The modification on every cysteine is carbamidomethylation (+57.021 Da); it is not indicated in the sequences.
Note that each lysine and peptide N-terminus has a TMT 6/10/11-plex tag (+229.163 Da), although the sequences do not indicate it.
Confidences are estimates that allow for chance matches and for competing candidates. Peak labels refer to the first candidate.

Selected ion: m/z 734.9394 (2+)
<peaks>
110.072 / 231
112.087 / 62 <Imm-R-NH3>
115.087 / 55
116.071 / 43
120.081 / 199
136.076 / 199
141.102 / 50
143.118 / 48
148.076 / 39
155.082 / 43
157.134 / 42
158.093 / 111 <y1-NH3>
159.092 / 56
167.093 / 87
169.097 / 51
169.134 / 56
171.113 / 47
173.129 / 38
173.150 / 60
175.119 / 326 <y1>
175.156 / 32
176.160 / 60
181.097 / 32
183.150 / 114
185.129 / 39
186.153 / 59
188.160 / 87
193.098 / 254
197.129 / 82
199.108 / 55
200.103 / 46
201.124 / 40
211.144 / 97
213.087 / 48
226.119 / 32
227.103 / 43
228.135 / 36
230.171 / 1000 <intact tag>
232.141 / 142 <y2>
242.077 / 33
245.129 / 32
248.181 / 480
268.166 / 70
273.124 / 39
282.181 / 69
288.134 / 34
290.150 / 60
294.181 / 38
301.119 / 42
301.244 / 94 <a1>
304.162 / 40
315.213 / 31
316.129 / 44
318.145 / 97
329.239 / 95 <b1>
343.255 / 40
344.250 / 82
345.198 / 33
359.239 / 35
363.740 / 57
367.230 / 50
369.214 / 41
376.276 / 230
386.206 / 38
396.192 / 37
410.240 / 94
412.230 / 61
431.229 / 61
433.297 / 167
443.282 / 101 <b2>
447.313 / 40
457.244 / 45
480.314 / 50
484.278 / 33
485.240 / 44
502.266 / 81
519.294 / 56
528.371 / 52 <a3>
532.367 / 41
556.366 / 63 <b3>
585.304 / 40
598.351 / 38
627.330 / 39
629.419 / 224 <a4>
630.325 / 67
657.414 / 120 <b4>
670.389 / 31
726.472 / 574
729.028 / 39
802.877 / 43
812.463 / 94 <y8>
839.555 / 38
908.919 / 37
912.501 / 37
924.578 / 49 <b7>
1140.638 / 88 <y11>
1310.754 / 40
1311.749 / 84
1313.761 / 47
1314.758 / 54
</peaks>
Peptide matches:
- VNLTPVAIAEGR (99%)
PTMs: only the fixed ones
Elemental formula: C62[13C]4H114N17[15N]O19
Calculated mass: 1467.8612 Da
Precursor error: +2.1 ppm
Share of listed intensity explained: 30%
Bonds covered: 7 of 11
Precursor neutral mass: 1467.864 Da

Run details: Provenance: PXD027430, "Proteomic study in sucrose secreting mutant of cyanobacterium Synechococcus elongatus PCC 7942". Derived from Synechococcus elongatus PCC 7942 = FACHB-805. Experimental condition: strain: PCC 7942. Protease for the digest: trypsin. Spectrometer: Q Exactive HF.